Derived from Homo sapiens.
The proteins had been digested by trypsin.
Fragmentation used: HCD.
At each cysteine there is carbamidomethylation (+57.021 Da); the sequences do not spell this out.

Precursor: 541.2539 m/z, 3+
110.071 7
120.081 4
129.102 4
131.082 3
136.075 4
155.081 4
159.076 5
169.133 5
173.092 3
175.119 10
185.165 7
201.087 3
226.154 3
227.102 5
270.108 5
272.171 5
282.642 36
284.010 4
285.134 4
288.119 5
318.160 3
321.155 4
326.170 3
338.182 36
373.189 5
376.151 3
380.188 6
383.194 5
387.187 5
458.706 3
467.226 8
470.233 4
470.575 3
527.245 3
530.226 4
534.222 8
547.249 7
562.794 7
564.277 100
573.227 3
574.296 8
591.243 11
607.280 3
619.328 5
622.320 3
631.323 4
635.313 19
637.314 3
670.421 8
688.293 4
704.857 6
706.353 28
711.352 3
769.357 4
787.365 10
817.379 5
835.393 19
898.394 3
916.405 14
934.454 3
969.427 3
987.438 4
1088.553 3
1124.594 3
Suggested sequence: ASEVM[Oxidation]GPVEAAPEYR
Estimated confidence: almost certain, 99%
Mods: oxidation on M5
Formula: C69H108N18O25S
Theoretical neutral mass: 1620.7454 Da
Precursor error: -3.4 ppm
Source protein: U4/U6 small nuclear ribonucleoprotein Prp31 (PRPF31, Q8WWY3)
Observed mass: 1620.740 Da
Stretches of unproven order: A1-S2
Interpreted peaks: 131.08 [a2]; 136.08 [imm. Y]; 155.08 [int(GP)]; 159.08 [b2]; 173.09 [int(EA-CO)]; 175.12 [y1]; 201.09 [int(EA)]; 227.10 [int(PE)]; 270.11 [b3-H2O]; 282.64 [y4²⁺]; 288.12 [b3]; 318.16 [y5²⁺]; 321.16 [y2-NH3]; 326.17 [int(PVE)]; 338.18 [y2]; 376.15 [int(EVM[Oxidation])]; 383.19 [int(GPVE)]; 387.19 [b4]; 467.23 [y3]; 527.25 [b6-CH4SO]; 534.22 [b5]; 547.25 [y4-NH3]; 564.28 [y4]; 573.23 [b6-H2O]; 591.24 [b6]; 635.31 [y5]; 688.29 [b7]; 706.35 [y6]; 769.36 [b8-H2O]; 787.37 [b8]; 817.38 [y7-H2O]; 835.39 [y7]; 898.39 [b9-H2O]; 916.41 [b9]; 934.45 [y8]; 969.43 [b10-H2O]; 987.44 [b10]